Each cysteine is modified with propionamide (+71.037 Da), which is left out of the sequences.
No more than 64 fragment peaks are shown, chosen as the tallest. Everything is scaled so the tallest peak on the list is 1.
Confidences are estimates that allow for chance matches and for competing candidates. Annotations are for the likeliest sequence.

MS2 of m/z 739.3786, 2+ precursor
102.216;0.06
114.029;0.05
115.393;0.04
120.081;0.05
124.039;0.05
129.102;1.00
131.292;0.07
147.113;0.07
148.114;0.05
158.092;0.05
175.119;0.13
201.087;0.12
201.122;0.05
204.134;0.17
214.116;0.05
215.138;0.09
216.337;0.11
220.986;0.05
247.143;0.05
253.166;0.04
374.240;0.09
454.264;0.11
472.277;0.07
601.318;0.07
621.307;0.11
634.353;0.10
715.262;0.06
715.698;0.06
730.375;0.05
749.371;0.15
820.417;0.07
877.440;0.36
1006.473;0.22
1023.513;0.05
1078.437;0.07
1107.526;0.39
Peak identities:
- 175.119: y1 +R
- 634.353: y6
- 749.371: y7 +D
- 820.417: y8 +A
- 877.440: y9 +G
- 1006.473: y10 +E
- 1107.526: y11 +T
- 472.277: b4
- 601.318: b5 +E
- 158.092: y1-NH3
- 454.264: b4-H2O
- 215.138: a2
- 730.375: p-H2O++
- 201.122: internal IS
Putative IDs: {"ELKTEGADSTAISR": "firm, 99%"}
Mods: none
Formula: C60H104N18O25
Precursor error: +0.4 ppm
Intensity explained: 44%
Cleavages seen: 7 of 13
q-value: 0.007
Neutral mass: 1476.743 Da
Residues the ladder does not order: E1-K3, S9-S13

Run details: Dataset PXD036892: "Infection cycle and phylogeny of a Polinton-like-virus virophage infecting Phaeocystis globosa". The study isolates and characterises a virophage (PgVV-14T) that co-infects the alga Phaeocystis globosa together with the giant virus PgV-14T. Proteomics was done on purified viral particles, a virophage-only lysate, and infected versus control cells at early, middle and late infection (4, 6 and 8 h). Recorded for this sample: method: Q Exactive HF. enzyme=trypsin. How were the ions fragmented? By HCD.